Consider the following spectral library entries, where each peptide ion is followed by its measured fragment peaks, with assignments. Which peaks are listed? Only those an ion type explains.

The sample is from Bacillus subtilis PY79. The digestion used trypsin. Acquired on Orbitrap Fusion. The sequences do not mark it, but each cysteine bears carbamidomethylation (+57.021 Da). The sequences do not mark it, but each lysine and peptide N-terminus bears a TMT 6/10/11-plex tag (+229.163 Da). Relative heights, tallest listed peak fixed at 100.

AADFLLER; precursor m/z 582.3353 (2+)
120.08	15	Imm-F
158.09	9	y1-17
175.12	63	y1
230.17	61	whole tag
243.13	7	internal LE
273.21	11	a1
287.14	10	y2-17
301.21	16	b1
304.16	6	y2
372.25	10	b2
400.22	11	y3-17
447.23	6	internal ADFL
487.27	95	b3
606.35	9	a4
634.34	100	b4
677.40	92	y5
719.43	18	a5
747.43	84	b5
792.43	9	y6
860.51	25	b6
863.47	23	y7
Match confidence: 99%

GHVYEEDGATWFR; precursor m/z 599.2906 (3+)
110.07	13	Imm-H
120.08	13	Imm-F
136.08	58	Imm-Y
175.12	10	y1
230.17	29	whole tag
287.19	10	b1
305.16	6	y4^2
396.26	33	a2
424.25	100	b2
495.33	13	a3
508.27	7	y3
523.32	47	b3
609.32	9	y4
658.39	9	a4
686.39	12	b4
737.38	37	y6
852.40	19	y7
981.45	17	y8
1092.48	7	y9-18
1110.49	13	y9
Match confidence: 99%

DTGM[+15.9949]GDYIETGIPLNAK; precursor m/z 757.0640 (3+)
136.08	36	Imm-Y
230.17	100	whole tag
376.28	76	y1
447.31	18	y2
503.27	10	b3
561.36	39	y3
650.31	14	b4
674.44	16	y4
771.50	85	y5
822.35	72	b6
921.42	16	b7-64
985.42	55	b7
1034.50	9	b8-64
1098.50	11	b8
Match confidence: 99%